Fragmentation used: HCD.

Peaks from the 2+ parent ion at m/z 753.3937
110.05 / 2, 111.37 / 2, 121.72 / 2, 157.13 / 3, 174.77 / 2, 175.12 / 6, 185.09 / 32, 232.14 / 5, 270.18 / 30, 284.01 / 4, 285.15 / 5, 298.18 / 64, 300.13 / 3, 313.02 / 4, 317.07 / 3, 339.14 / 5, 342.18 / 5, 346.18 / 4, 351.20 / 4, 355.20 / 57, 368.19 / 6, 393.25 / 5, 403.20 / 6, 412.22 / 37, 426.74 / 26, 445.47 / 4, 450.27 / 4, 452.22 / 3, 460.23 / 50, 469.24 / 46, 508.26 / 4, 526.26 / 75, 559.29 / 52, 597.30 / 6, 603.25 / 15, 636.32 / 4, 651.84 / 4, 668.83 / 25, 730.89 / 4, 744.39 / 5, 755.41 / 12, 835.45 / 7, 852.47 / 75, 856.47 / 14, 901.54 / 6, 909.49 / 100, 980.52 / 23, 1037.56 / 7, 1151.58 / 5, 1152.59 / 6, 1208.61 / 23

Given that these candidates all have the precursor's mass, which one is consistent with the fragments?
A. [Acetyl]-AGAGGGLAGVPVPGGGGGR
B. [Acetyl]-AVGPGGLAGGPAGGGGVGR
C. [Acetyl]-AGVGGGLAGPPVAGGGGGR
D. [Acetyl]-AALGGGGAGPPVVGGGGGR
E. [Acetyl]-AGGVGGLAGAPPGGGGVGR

Answer: D ([Acetyl]-AALGGGGAGPPVVGGGGGR).

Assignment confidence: 0.99
Peak labels: 909.49 [y11]; 526.26 [b7]; 852.47 [y10]; 298.18 [b3]; 355.20 [b4]; 559.29 [y7]; 460.23 [y6]; 469.24 [b6]; 412.22 [b5]; 185.09 [b2]; 270.18 [a3]; 426.74 [y10++]; 1208.61 [y16]; 980.52 [y12]; 755.41 [y9]; 1037.56 [y13]; 403.20 [y5]; 597.30 [b8]; 175.12 [y1]; 1152.59 [y15 M+1]; 232.14 [y2]; 744.39 [parent-H2O++]; 1151.58 [y15]; 393.25 [internal PPVV]; 285.15 [internal LGGG]; 346.18 [y4]; 636.32 [b9-H2O]; 450.27 [internal PPVVG]; 351.20 [internal GPPV]